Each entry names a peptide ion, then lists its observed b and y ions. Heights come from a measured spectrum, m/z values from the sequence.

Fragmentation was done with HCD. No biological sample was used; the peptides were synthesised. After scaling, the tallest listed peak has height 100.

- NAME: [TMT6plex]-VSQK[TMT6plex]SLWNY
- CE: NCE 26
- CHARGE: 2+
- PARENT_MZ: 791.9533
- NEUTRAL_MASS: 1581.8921
# peak_mz	relative abundance	label
182.08	1	y1
296.12	6	y2
329.24	30	b1
416.27	7	b2
451.30	11	b4^2
482.20	3	y3
494.81	16	b5^2
544.33	7	b3
551.36	66	b6^2
595.29	1	y4
644.39	85	b7^2
701.42	100	b8^2
901.59	4	b4
988.62	3	b5
1039.58	4	y6
1101.70	7	b6
1167.64	3	y7
1254.67	19	y8
1287.78	4	b7

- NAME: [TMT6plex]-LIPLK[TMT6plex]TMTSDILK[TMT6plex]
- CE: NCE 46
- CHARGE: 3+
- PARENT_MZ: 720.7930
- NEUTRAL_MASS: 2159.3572
# peak_mz	relative abundance	label
343.25	100	b1
376.28	29	y1
456.34	43	b2
489.36	18	y2
512.37	5	b5^2
553.39	2	b3
562.89	4	b6^2
602.44	18	y3
628.41	1	b7^2
666.48	4	b4
717.47	4	y4
747.95	2	y9^2
779.97	12	b10^2
804.50	7	y5
853.02	6	y11^2
905.55	6	y6
1036.59	5	y7
1137.64	6	y8
1558.93	1	b10

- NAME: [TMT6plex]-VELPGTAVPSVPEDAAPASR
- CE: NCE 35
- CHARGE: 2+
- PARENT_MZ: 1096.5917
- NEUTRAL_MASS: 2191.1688
# peak_mz	relative abundance	label
175.12	6	y1
262.15	1	y2
329.24	24	b1
430.24	8	y4
458.28	100	b2
501.28	5	y5
571.37	66	b3
572.32	63	y6
687.34	9	y7
725.44	5	b5
826.49	10	b6
897.52	26	b7
913.44	24	y9
996.59	34	b8
1012.51	4	y10
1099.54	3	y11
1180.68	4	b10
1196.59	59	y12
1279.75	7	b11
1295.66	9	y13
1366.70	10	y14
1467.74	4	y15
1524.77	9	y16
1621.82	81	y17
1734.90	11	y18
1762.94	1	b16
1863.94	9	y19

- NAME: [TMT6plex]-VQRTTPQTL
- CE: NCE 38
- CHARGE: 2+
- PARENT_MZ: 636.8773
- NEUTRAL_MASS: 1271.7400
# peak_mz	relative abundance	label
132.10	12	y1
233.15	54	y2
329.24	38	b1
357.73	9	b4^2
361.21	5	y3
408.25	37	b5^2
456.78	7	b6^2
457.30	17	b2
458.26	46	y4
520.81	100	b7^2
559.31	9	y5
571.33	57	b8^2
613.40	8	b3
714.45	4	b4
815.49	15	b5
912.55	2	b6
944.52	19	y8
1040.60	9	b7

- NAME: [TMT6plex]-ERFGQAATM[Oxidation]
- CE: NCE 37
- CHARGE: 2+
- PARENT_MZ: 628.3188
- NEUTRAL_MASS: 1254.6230
# peak_mz	relative abundance	label
166.05	59	y1
267.10	42	y2
359.21	13	b1
360.21	21	b4^2
424.23	46	b5^2
459.75	82	b6^2
495.27	100	b7^2
515.31	11	b2
545.80	74	b8^2
719.40	18	b4
847.46	31	b5
918.50	38	b6
989.54	46	b7
1090.58	9	b8

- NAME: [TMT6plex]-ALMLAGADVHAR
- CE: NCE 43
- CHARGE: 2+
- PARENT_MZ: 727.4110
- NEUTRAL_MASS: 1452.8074
# peak_mz	relative abundance	label
175.12	72	y1
246.16	16	y2
301.21	100	b1
383.21	16	y3
414.29	86	b2
482.28	94	y4
545.33	65	b3
658.42	38	b4
725.37	12	y7
729.45	25	b5
786.47	14	b6
796.41	13	y8
909.49	12	y9
972.54	46	b8
1040.53	17	y10
1071.61	10	b9
1153.61	6	y11

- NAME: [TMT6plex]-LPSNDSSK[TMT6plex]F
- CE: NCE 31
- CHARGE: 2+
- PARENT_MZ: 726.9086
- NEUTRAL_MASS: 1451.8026
# peak_mz	relative abundance	label
343.25	84	b1
440.31	2	b2
523.34	6	y2
527.34	2	b3
555.79	12	y8^2
610.38	6	y3
641.38	2	b4
644.37	11	b8^2
697.41	29	y4
756.41	17	b5
812.44	5	y5
843.44	2	b6
926.48	5	y6
930.47	2	b7
1013.51	7	y7
1110.56	100	y8

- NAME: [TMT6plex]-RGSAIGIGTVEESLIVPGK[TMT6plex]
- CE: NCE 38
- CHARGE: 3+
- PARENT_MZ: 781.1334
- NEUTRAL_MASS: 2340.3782
# peak_mz	relative abundance	label
265.68	15	y3^2
376.28	20	y1
386.24	2	b6^2
433.30	14	y2
442.78	2	b7^2
471.29	4	b8^2
521.81	14	b9^2
530.35	100	y3
571.35	9	b10^2
601.36	1	b4
629.42	28	y4
635.87	19	b11^2
700.39	35	b12^2
714.45	2	b5
729.42	3	y12^2
742.50	9	y5
743.91	47	b13^2
771.47	2	b6
800.45	21	b14^2
856.99	8	b15^2
884.55	4	b7
906.53	2	b16^2
1042.62	3	b9